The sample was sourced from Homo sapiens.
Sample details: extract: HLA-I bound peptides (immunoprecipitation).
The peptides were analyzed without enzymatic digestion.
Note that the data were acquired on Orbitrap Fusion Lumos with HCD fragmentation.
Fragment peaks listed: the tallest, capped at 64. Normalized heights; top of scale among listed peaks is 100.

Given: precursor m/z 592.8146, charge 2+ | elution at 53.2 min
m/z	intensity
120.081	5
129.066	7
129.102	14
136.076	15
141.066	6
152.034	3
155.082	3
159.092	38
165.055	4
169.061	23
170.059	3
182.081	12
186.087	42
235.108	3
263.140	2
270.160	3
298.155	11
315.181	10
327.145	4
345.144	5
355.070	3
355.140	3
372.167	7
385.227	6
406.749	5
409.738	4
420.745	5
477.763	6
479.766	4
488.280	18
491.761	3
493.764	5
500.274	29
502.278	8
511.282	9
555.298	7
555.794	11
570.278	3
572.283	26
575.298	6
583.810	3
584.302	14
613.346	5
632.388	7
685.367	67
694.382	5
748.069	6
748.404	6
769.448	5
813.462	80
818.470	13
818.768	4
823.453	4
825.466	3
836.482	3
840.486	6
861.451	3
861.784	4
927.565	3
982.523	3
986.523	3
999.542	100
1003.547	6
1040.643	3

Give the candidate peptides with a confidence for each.
GQWKIRAYY (99%)

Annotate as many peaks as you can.
136.076,Imm-Y
159.092,Imm-W
169.061,b2-NH3
182.081,y1
186.087,b2
235.108,int. AY
315.181,int. WK
345.144,y2
355.140,b3-NH3
372.167,b3
385.227,b6²⁺
420.745,b7²⁺
491.761,y7-NH3²⁺
493.764,b8-NH3²⁺
500.274,y7²⁺
502.278,b8²⁺
555.794,y8-NH3²⁺
572.283,y4
583.810,precursor-H2O²⁺
584.302,precursor-NH3²⁺
613.346,b5
685.367,y5
769.448,b6
813.462,y6
823.453,b7-NH3
840.486,b7
982.523,y7-NH3
986.523,b8-NH3
999.542,y7
1003.547,b8

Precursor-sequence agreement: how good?
Using the theoretical m/z of 592.8142, one obtains an error of +0.7 ppm.

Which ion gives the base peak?
Identity of m/z 999.542: y7 - the last 7 residues (WKIRAYY), charge 1+.

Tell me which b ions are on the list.
b2, b3, b5, b6, b7 and b8.